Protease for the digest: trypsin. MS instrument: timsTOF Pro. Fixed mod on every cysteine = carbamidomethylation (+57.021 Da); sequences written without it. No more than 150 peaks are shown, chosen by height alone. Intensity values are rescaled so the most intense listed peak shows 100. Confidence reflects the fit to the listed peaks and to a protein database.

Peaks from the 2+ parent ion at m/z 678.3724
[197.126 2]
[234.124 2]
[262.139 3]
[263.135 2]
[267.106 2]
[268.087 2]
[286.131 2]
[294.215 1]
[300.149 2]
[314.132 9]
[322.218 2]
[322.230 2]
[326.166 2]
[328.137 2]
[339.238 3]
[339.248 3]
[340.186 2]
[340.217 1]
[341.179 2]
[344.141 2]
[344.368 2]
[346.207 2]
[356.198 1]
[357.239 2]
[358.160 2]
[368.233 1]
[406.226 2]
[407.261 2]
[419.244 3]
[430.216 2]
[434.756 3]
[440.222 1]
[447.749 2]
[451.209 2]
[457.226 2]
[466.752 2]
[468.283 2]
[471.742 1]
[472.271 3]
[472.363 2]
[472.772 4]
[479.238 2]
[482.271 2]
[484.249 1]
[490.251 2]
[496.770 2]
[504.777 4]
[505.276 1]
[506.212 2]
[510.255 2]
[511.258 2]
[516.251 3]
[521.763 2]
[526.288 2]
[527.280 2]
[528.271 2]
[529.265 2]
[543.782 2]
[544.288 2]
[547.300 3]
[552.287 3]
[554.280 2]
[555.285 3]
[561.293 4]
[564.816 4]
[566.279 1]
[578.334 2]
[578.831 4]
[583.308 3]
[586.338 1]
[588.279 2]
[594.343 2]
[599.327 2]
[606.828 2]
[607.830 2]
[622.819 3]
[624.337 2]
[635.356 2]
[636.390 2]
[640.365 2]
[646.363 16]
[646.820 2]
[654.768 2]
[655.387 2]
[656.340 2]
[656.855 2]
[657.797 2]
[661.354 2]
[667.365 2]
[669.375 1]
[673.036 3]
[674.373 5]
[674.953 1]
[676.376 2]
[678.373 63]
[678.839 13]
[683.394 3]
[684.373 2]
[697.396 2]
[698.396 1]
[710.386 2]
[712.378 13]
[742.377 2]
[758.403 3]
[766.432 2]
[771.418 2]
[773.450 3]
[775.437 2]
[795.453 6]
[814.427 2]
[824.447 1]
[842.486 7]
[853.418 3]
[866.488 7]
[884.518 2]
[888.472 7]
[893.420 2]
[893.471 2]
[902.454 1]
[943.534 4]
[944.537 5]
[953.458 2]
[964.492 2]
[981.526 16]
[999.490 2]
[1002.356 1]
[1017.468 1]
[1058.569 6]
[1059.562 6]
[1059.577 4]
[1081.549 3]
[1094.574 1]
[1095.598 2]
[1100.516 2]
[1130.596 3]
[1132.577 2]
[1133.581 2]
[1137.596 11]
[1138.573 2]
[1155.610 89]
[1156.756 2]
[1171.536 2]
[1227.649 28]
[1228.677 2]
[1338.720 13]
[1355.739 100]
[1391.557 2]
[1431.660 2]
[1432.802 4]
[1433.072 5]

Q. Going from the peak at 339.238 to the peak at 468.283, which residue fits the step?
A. It works out to 129.045, which fits glutamate (E) (residue mass 129.043).

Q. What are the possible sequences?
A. KPLEDVLADLDK
Confidence: 0.99

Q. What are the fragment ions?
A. y2 262.139; y4 490.251; y5 561.293; y6 674.373; y7 773.450; y8 888.472; y10 1130.596; y11 1227.649; b3 339.238; b4 468.283; b5 583.308; b7 795.453; b8 866.488; b9 981.526; y9-18 999.490; b3-17 322.218; b5-17 566.279; b9-17 964.492; p-18^2 669.375; p^2 678.373; p 1355.739

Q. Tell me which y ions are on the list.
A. y2, y4, y5, y6, y7, y8, y10 and y11.

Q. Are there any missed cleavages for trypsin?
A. No site was missed.